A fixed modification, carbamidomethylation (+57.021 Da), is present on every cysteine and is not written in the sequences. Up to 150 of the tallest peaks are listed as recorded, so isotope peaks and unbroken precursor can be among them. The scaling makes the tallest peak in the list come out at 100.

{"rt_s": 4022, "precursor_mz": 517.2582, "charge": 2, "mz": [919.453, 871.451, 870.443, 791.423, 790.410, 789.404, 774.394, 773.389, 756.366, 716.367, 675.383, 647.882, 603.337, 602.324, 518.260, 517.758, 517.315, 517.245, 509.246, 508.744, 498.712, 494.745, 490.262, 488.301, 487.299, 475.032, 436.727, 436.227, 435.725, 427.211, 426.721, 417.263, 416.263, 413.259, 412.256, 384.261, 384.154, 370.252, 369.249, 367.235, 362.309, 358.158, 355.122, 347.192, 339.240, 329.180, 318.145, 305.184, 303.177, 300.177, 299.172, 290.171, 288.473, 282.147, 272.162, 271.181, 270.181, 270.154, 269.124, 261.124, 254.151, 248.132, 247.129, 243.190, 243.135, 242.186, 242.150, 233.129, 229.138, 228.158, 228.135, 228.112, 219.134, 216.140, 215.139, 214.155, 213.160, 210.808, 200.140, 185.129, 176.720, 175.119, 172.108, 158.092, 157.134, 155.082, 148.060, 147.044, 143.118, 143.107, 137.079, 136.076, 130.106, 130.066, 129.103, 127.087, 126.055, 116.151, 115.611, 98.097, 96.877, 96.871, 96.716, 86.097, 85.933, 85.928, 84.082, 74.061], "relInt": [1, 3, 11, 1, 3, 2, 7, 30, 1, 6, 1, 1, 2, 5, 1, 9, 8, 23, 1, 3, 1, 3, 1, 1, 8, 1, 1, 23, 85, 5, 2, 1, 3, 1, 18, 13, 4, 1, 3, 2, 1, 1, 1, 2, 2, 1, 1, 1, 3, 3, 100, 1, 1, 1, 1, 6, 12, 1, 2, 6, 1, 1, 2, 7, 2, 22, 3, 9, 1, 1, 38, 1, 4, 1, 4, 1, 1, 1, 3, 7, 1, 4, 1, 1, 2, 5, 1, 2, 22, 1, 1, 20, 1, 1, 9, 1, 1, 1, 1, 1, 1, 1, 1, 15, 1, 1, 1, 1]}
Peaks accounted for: [(175.119, "y_1"), (303.177, "y_2"), (416.263, "y_3"), (487.299, "y_4"), (602.324, "y_5"), (716.367, "y_6"), (773.389, "y_7"), (870.443, "y_8"), (435.725, "y_8++"), (261.124, "b_2"), (318.145, "b_3"), (158.092, "y_1-NH3"), (756.366, "y_7-NH3"), (426.721, "y_8-H2O++"), (427.211, "y_8-NH3++"), (233.129, "a_2"), (508.744, "p-NH3++"), (127.087, "internal-PG-CO"), (155.082, "internal-PG"), (157.134, "internal-AI-CO"), (185.129, "internal-AI"), (214.155, "internal-IQ-CO"), (242.150, "internal-IQ"), (269.124, "internal-PGN"), (384.154, "internal-PGND"), (86.097, "imm L/I"), (136.076, "imm Y"), (137.079, "imm Y 13C"), (417.263, "y_3 13C"), (436.227, "y_8++ 13C"), (436.727, "y_8++ 13C2"), (488.301, "y_4 13C"), (509.246, "p-NH3++ 13C"), (774.394, "y_7 13C"), (871.451, "y_8 13C")]
Suggested sequence: YPGNDAIQR [99%]
PTMs: none
Formula: C44H68N14O15
Precursor error: +2.9 ppm
Matched intensity: 44%
Backbone bonds with an ion: 8 of 8
Precursor neutral mass: 1032.502 Da

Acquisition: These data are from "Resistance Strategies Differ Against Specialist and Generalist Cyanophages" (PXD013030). Sample conditions: organism: Synechococcus; treatment: cyanophage infection. Enzymatic digestion was performed using trypsin. Acquisition: HCD on Q Exactive.